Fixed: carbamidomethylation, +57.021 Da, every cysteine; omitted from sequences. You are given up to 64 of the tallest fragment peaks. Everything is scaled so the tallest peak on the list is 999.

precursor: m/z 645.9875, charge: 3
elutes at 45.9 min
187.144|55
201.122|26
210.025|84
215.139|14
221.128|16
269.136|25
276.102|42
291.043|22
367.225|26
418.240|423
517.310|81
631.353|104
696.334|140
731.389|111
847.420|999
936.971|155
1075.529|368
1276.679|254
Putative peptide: TIGAGDQAFDIDTNVVSGR
ID confidence: probable
Formula: C81H130N24O31 | Monoisotopic mass: 1934.9334 Da | Error: +3.8 ppm | Bond coverage: 6 of 18 | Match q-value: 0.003 | Precursor neutral mass: 1934.941 Da | Specificity: one end was not made by the enzyme | Stretches of unproven order: T1-I2, G3-F9, D10-I11, D12-T13, V16-R19
Matched peaks:
  847.42 y8
  418.24 y4
  1075.53 y10
  696.33 b8-H2O
  631.35 y6
  517.31 y5
  187.14 a2
  215.14 b2

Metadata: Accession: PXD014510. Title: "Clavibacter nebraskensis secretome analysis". Taxon: Clavibacter nebraskensis NCPPB 2581. Conditions of this sample: material: bacterial secretome; strain: DOAB232 (weakly aggressive); medium: tomato xylem sap (non-host). The digest was prepared with trypsin. Instrument of acquisition: Q Exactive.